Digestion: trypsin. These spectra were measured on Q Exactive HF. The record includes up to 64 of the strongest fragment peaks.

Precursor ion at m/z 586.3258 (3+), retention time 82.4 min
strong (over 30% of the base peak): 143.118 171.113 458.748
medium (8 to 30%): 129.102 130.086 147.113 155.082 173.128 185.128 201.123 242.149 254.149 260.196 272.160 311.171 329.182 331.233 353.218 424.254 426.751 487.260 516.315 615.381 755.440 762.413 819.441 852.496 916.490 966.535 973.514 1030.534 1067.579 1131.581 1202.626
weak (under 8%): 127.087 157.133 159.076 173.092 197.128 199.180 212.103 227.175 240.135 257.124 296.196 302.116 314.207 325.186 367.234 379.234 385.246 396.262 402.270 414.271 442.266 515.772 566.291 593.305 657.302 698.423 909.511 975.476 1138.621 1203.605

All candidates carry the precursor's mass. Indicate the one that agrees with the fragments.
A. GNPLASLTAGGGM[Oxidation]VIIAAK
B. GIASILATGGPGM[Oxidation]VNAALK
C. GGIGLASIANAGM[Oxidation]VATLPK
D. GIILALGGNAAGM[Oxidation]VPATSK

B, which is GIASILATGGPGM[Oxidation]VNAALK. b and y ions with a match: 2 for A, 21 for B, 1 for C and 2 for D.

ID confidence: 99%
Fragment assignments: 127.087 -> int GP-CO; 129.102 -> y_1-H2O; 130.086 -> y_1-NH3; 143.118 -> a_2; 147.113 -> y_1; 155.082 -> int GP; 157.133 -> int IA-CO; 159.076 -> int AS; 171.113 -> b_2; 173.092 -> int AT; 173.128 -> int SI-CO; 185.128 -> int IA; 199.180 -> int IL-CO; 201.123 -> int SI; 212.103 -> int GGP; 227.175 -> int IL; 242.149 -> b_3; 254.149 -> int IAS-H2O; 257.124 -> int NAA; 260.196 -> y_2; 272.160 -> int IAS; 302.116 -> int PGM[Oxidation]; 311.171 -> b_4-H2O; 314.207 -> y_3-NH3; 329.182 -> b_4; 331.233 -> y_3; 385.246 -> y_4-NH3; 402.270 -> y_4; 414.271 -> a_5; 424.254 -> b_5-H2O; 426.751 -> y_9-CH4SO^2; 442.266 -> b_5; 458.748 -> y_9^2; 487.260 -> y_10^2; 515.772 -> y_11^2; 516.315 -> y_5; 566.291 -> y_12^2; 593.305 -> y_13-NH3^2; 615.381 -> y_6; 698.423 -> y_7-CH4SO; 755.440 -> y_8-CH4SO; 762.413 -> y_7; 819.441 -> y_8; 852.496 -> y_9-CH4SO; 909.511 -> y_10-CH4SO; 916.490 -> y_9; 966.535 -> y_11-CH4SO; 973.514 -> y_10; 1030.534 -> y_11; 1067.579 -> y_12-CH4SO; 1131.581 -> y_12; 1138.621 -> y_13-CH4SO; 1202.626 -> y_13